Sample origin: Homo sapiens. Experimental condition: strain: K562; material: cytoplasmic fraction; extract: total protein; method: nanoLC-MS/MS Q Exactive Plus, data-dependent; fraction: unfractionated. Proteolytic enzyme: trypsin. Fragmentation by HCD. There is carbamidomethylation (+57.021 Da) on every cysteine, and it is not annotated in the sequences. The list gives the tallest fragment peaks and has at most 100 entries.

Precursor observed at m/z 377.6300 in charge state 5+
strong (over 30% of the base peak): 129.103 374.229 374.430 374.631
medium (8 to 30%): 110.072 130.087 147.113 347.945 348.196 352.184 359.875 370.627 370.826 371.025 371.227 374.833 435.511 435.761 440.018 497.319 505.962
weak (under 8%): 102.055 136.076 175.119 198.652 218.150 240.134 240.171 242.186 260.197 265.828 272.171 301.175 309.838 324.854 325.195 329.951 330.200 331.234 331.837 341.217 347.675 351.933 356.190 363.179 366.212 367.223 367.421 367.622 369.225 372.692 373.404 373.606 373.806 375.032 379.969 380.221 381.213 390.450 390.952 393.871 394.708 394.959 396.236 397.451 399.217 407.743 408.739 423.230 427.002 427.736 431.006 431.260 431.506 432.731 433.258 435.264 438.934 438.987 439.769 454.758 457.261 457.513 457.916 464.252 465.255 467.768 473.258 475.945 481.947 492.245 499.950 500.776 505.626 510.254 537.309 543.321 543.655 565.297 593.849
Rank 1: KKIAEKIKEKERQQK 0.90
Formula: C82H150N26O24 | Share of listed intensity explained: 51% | Cleavages seen: 9 of 14 | Protein's organism: Homo sapiens | Stretches of unproven order: K10-Q14
Peak identities: 102.055 (Imm-E), 129.103 (b2^2), 130.087 (y1-NH3), 147.113 (y1), 240.171 (b2-NH3), 341.217 (b6-NH3^2), 371.227 (EKI internal), 374.229 (precursor-NH3^5), 374.430 (precursor-NH3^5 M+1), 374.631 (precursor-NH3^5 M+2), 374.833 (precursor-NH3^5 M+3), 396.236 (y9^3), 408.739 (y6^2), 438.934 (y10^3), 464.252 (y7-H2O^2), 473.258 (y7^2), 481.947 (y11^3), 505.626 (y12^3), 505.962 (y12^3 M+1), 537.309 (y8^2), 543.321 (y13^3), 543.655 (y13^3 M+1), 593.849 (y9^2)